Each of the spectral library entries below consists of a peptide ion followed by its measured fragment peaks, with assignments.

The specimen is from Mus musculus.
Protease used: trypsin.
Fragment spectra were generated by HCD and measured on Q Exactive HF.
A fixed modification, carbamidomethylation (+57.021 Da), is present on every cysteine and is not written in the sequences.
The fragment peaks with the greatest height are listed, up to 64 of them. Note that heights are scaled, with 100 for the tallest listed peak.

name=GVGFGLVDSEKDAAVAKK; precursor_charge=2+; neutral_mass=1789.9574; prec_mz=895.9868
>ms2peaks
129.102: 100 "a2"
147.113: 19 "y1"
157.097: 14 "b2"
177.103: 13
200.139: 33 "internal-AK"
214.119: 25 "b3"
259.144: 10
262.119: 13 "internal-GFG"
275.208: 31 "y2"
316.165: 10
333.192: 27
346.244: 40 "y3"
375.202: 12 "internal-GFGL"
390.215: 15 "a5"
401.255: 10
418.208: 9 "b5"
429.249: 19
432.222: 9
445.313: 17 "y4"
485.279: 10
486.273: 12
503.298: 40 "a6"
513.282: 27 "b6-H2O"
516.351: 12 "y5"
528.317: 8
531.295: 21 "b6"
587.389: 30 "y6"
602.368: 16 "a7"
612.351: 18 "b7-H2O"
630.364: 9 "b7"
630.844: 13 "y12++"
687.386: 10 "y13++"
702.422: 16 "y7"
715.898: 24 "y14++"
745.391: 10 "b8"
751.864: 8
789.433: 24 "y15++"
816.372: 13
817.940: 43 "y16++"
830.511: 18 "y8"
831.941: 8
832.431: 9
886.982: 22 "precursor-H2O++"
887.471: 22 "precursor-NH3++"
915.443: 13
959.550: 13 "y9"
961.475: 9 "b10"
986.490: 11
1015.489: 9
1046.585: 46 "y10"
1114.581: 9
1143.597: 9 "y11-H2O"
1161.610: 97 "y11"
1204.582: 16 "b12"
1205.581: 16 "b12 isotope"
1260.681: 82 "y12"
1289.647: 8
1346.659: 21 "b14"
1373.776: 16 "y13"
1374.762: 10
1430.784: 43 "y14"
1445.724: 27 "b15"
1502.711: 8
1516.764: 21 "b16"
//
Estimated confidence: confident

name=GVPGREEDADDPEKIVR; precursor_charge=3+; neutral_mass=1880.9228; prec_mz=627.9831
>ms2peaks
130.106: 3
136.076: 4
147.113: 4
155.082: 3 "internal-PG"
157.061: 4
157.097: 12 "b2"
174.088: 5
175.119: 17 "y1"
199.107: 5 "internal-PE-CO"
202.082: 5
227.103: 9 "internal-PE"
240.134: 5
274.189: 7 "y2"
283.140: 4
301.151: 4
342.650: 8
353.223: 5
371.235: 95 "y6++"
376.194: 8
378.171: 3
387.271: 16 "y3"
427.693: 3
428.748: 20 "y7++"
435.684: 9
486.263: 3 "y8++"
491.736: 4
493.198: 19
515.367: 31 "y4"
521.780: 13 "y9++"
556.266: 4
569.269: 4 "internal-PGREE"
569.948: 5
570.275: 7
575.952: 77 "y15+++"
598.786: 4
613.797: 5
619.798: 9
644.410: 21 "y5"
684.296: 17 "b13++"
692.817: 8
741.463: 65 "y6"
755.343: 4
792.874: 16
814.893: 5 "y14++"
816.441: 5
840.382: 15 "b8"
842.406: 8
854.380: 28
854.912: 13 "y15-NH3++"
855.399: 10
856.495: 12 "y7"
857.487: 5
863.424: 100 "y15++"
870.358: 22
890.426: 4
967.375: 4
971.501: 4
982.469: 6
985.387: 53
1026.453: 22 "b10"
1042.539: 6
1101.566: 4
1111.506: 6
1141.477: 36 "b11"
//
Estimated confidence: confident

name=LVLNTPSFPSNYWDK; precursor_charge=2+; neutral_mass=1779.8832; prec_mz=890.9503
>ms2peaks
129.102: 15 "y1-H2O"
130.086: 6 "y1-NH3"
136.076: 10 "imm. Y"
147.113: 12 "y1"
159.091: 8 "imm. W"
175.119: 7
183.113: 5
185.165: 38 "a2"
199.181: 16
213.160: 54 "b2"
215.139: 6
216.098: 14 "internal-NT"
227.175: 8
228.134: 21 "internal-LN"
246.123: 5
260.197: 6
262.139: 8 "y2"
274.120: 7
311.171: 11 "internal-LNT-H2O"
312.156: 5
314.150: 5
314.208: 6
326.245: 9 "b3"
329.182: 22 "internal-LNT"
376.194: 4
428.251: 9 "internal-VLNT"
431.193: 4 "y3-NH3"
448.221: 9 "y3"
541.336: 9 "b5"
596.276: 10
611.281: 7 "y4"
620.782: 8 "y10++"
662.304: 10 "y11-H2O++"
719.325: 7 "y12-H2O++"
720.352: 7
725.324: 4 "y5"
735.369: 5
759.342: 8
763.300: 8 "internal-PSNYWD"
776.349: 5 "y13-NH3++"
812.358: 5 "y6"
817.406: 9
909.411: 70 "y7"
911.402: 5
1002.426: 9
1056.477: 16 "y8"
1094.461: 7
1117.450: 12
1143.515: 16 "y9"
1177.560: 6
1222.556: 6 "y10-H2O"
1223.555: 7 "y10-H2O isotope"
1240.563: 100 "y10"
1276.630: 5
1280.518: 17
1282.537: 4
1341.617: 13 "y11"
1437.659: 5 "y12-H2O"
1438.619: 7 "y12-NH3"
1455.654: 11 "y12"
1519.777: 7 "b13"
1520.755: 4
1553.627: 12
1568.714: 7
//
Estimated confidence: confident

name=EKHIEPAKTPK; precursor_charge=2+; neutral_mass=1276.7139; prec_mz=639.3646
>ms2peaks
110.072: 20 "imm. H"
129.103: 42 "y1-H2O"
129.388: 9
212.883: 12
223.156: 16 "internal-HI-CO"
226.156: 33 "y2-H2O"
231.125: 25
240.134: 27 "b2-H2O"
240.460: 11
244.166: 100 "y2"
251.151: 20 "internal-HI"
272.172: 22
303.967: 16
306.753: 9
327.206: 10 "y3-H2O"
345.213: 25 "y3"
359.084: 9
359.185: 21 "b6-NH3++"
368.804: 10
377.194: 24 "b3-H2O"
395.205: 22 "b3"
455.981: 10
490.277: 10 "b4-H2O"
491.267: 15 "b4-NH3"
501.792: 15 "y9-H2O++"
508.288: 14 "b4"
510.797: 91 "y9++"
575.337: 13
619.318: 18 "b5-H2O"
621.359: 13
630.357: 61 "precursor-H2O++"
637.328: 17 "b5"
641.398: 42 "y6"
741.405: 12
752.433: 18 "y7-H2O"
770.442: 50 "y7"
777.426: 11
821.923: 18
824.034: 10
883.528: 37 "y8"
884.518: 12
951.832: 10
998.541: 18
1020.579: 20 "y9"
1025.599: 11
1034.562: 13 "b9"
1067.301: 11
//
Estimated confidence: confident